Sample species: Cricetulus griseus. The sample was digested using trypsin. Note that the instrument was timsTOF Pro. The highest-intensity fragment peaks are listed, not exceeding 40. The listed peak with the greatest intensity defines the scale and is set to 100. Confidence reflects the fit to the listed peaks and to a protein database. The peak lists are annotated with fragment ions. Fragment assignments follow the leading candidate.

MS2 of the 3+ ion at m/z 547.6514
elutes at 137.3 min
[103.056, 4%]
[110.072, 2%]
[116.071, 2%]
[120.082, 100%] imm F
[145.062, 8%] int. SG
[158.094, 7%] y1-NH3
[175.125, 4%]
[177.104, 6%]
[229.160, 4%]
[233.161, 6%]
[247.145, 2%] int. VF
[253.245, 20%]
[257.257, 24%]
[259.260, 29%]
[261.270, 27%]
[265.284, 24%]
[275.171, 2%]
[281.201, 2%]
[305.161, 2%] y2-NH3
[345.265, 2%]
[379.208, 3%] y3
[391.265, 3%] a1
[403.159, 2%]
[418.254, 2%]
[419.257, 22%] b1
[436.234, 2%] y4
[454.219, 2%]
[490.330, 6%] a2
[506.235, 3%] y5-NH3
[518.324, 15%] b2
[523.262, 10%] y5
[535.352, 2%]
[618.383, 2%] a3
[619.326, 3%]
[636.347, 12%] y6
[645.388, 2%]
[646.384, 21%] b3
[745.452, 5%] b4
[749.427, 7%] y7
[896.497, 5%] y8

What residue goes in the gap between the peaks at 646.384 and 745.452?
The match is valine (V): gap 99.068, residue mass 99.068.

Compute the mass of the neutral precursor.
Multiplying (m/z − 1.00728) by 3 gives a neutral mass of 1639.932 Da.

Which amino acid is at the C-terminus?
Arginine, i.e. R.

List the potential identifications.
[TMTpro]-NVQVFLISGGFR
Confidence in the match: confident, 99%
Not ruled out: -

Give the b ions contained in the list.
b1, b2, b3 and b4.

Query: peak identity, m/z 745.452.
Peak m/z 745.452 -> b4: the first 4 residues (NVQV), charge 1+.